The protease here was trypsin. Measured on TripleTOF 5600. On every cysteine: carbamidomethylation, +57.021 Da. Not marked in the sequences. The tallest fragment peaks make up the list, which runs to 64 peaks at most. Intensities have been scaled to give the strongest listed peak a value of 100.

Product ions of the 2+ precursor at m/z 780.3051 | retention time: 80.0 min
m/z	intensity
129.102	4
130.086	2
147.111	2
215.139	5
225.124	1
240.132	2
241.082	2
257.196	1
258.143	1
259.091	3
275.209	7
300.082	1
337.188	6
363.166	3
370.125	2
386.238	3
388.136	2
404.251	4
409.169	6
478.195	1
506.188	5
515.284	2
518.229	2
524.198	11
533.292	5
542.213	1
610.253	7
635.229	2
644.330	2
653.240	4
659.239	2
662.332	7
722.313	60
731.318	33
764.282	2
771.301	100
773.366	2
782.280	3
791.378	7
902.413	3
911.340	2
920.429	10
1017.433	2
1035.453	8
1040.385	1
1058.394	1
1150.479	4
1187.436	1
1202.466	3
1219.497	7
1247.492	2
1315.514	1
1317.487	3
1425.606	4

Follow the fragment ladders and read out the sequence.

The precursor ion (m/z 780.3051, charge 2+) has a neutral mass of 1558.596 Da.

y ladder from the C-terminus, baseline water + proton = 19.018:
y1 147.111: +128.093 = K
y2 275.209: +128.098 = K
y3 404.251: +129.042 = E
y4 533.292: +129.041 = E
y5 662.332: +129.040 = E
y6 791.378: +129.046 = E
y7 920.429: +129.051 = E
y8 1035.453: +115.024 = D
y9 1150.479: +115.026 = D
y10 1317.487: +167.008 = S(+79.97)
Step from the final y ion to the whole peptide (MH+): 242.12 = possibly E + L/I, or N + Q (order not shown)

These singly charged ions give only part of the sequence: [242.12]S[+79.9663]DDEEEEEKK.

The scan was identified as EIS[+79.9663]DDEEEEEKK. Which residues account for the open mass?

EI weighs 242.127, for the gap of 242.12.
The whole peptide comes to 1558.592 Da, against 1558.596 measured.

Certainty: 0.99
Annotated peaks: 129.102 (y1-H2O), 130.086 (y1-NH3), 147.111 (y1), 215.139 (a2), 225.124 (b2-H2O), 241.082 (internal EE-H2O), 257.196 (y2-H2O), 259.091 (internal EE), 275.209 (y2), 370.125 (internal EEE-H2O), 386.238 (y3-H2O), 388.136 (internal EEE), 404.251 (y3), 515.284 (y4-H2O), 518.229 (y8^2), 533.292 (y4), 542.213 (b5-H3PO4), 610.253 (y10-H3PO4^2), 644.330 (y5-H2O), 659.239 (y10^2), 662.332 (y5), 731.318 (prec-H3PO4^2), 771.301 (prec-H2O^2), 773.366 (y6-H2O), 791.378 (y6), 902.413 (y7-H2O), 920.429 (y7), 1017.433 (y8-H2O), 1035.453 (y8), 1058.394 (b9-H3PO4), 1150.479 (y9), 1187.436 (b10-H3PO4), 1219.497 (y10-H3PO4), 1315.514 (b11-H3PO4), 1317.487 (y10)